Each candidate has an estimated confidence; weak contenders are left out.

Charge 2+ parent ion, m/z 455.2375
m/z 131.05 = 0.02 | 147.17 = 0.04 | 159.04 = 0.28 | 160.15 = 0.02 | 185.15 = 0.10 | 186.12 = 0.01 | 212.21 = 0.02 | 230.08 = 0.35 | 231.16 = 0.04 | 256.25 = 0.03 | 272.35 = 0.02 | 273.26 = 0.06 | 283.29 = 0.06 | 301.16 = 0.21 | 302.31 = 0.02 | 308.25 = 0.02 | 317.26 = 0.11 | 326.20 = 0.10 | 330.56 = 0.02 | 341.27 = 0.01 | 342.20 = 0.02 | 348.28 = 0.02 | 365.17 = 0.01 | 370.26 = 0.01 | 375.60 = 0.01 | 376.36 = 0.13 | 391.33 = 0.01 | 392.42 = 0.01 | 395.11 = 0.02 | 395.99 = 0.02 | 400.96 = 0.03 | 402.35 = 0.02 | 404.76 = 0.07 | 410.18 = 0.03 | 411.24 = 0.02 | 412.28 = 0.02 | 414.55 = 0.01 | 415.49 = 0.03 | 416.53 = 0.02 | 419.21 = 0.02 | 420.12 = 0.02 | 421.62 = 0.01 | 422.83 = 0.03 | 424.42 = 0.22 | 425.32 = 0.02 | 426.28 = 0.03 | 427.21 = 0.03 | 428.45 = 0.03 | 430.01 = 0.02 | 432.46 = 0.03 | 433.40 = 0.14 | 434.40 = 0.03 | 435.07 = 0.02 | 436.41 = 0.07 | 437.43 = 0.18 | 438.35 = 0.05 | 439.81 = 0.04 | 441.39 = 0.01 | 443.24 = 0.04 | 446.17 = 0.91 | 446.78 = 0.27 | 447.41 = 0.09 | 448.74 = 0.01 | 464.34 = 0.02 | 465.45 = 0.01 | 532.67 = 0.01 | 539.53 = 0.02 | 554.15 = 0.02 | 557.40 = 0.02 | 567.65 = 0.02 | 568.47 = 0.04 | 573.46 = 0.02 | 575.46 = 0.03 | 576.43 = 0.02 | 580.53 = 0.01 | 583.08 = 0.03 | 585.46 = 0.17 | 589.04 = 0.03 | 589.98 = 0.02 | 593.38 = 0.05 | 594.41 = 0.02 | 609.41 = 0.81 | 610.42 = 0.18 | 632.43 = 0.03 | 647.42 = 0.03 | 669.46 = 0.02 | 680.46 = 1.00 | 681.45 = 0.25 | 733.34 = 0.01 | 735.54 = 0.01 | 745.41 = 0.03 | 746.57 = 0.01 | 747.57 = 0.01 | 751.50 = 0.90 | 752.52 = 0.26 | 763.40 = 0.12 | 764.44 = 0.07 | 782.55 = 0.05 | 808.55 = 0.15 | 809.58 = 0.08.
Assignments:
y1 +K 147.17
y3 +GI 317.26
y5 +YE 609.41
y6 +A 680.46
y7 +A 751.50
y7^2 376.36
y8 +G 808.55
b2 +TG 159.04
b3 +A 230.08
b4 +A 301.16
b6 +YE 593.38
b8 +GI 763.40
b3-H2O 212.21
b4-H2O 283.29
b7-H2O 632.43
b8-H2O 745.41
b6 M+1 594.41
y5 M+1 610.42
y6 M+1 681.45
b8-H2O M+1 746.57
y7 M+1 752.52
b8 M+1 764.44
y8 M+1 809.58
Peptide candidates:
  TGAAYEGIK	99%
Intensity explained: 57% | Backbone bonds with an ion: 6 of 8 | Measured neutral mass: 908.460 Da | Peptide ends: one end was not made by the enzyme | Residues the ladder does not order: Y5-E6, G7-I8

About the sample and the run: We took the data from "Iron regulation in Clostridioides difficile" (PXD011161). The sample comes from Clostridioides difficile 050-P50-2011. Cells lysed by sonication in urea/thiourea/CHAPS buffer, acetone precipitation, SDS-PAGE with lanes cut into 10 slices, in-gel trypsin digestion; nanoLC (self-packed C18, 80 min acetic acid/acetonitrile gradient) on an Orbitrap Elite. The sample: material: cells (cytoplasmic proteome); genotype: wild type; treatment: high iron; dose: 15 µM iron; time: exponential growth phase; medium: Clostridium difficile minimal medium (CDMM). Protein cleavage by trypsin. These are CID spectra acquired on LTQ Orbitrap Elite. Expect fragment mass errors of up to 0.5 m/z.